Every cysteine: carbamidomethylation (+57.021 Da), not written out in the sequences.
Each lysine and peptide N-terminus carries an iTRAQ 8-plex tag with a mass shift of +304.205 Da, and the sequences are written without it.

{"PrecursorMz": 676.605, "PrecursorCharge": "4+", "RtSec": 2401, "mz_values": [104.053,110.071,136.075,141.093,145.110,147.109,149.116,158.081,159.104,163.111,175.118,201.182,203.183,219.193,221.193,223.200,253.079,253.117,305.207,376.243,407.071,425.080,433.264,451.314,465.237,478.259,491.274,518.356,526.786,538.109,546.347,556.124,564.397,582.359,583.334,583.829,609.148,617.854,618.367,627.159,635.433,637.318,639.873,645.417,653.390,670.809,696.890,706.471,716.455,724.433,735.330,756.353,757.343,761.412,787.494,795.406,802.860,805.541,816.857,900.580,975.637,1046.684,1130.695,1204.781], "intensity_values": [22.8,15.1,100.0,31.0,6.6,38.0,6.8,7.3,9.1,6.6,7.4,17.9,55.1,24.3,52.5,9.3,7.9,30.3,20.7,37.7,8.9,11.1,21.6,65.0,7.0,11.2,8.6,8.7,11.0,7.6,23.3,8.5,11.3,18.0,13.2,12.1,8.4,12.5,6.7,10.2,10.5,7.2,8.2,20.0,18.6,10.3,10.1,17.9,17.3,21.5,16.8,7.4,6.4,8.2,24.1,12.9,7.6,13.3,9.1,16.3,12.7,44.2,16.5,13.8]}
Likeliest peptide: ADIHVDPILNEACGVDDNK - firm, 99%
Mods: only the fixed ones
Monoisotopic mass: 2702.3795 Da
Backbone bonds with an ion: 10 of 18
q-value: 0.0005
Peaks accounted for: 451.314 -> y1, 376.243 -> b1, 110.071 -> imm(H), 583.334 -> b8^2+, 795.406 -> y4, 478.259 -> b6^2+, 526.786 -> b7^2+, 696.890 -> b10^2+, 491.274 -> b2, 639.873 -> b9^2+, 761.412 -> b11^2+

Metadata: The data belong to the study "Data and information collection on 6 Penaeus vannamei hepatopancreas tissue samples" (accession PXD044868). The sample analysed here came from Penaeus vannamei. Experimental condition: material: hepatopancreas; treatment: white spot syndrome virus infection; time: 12 h post infection. Proteolysis was carried out with trypsin. Spectrometer: Q Exactive HF.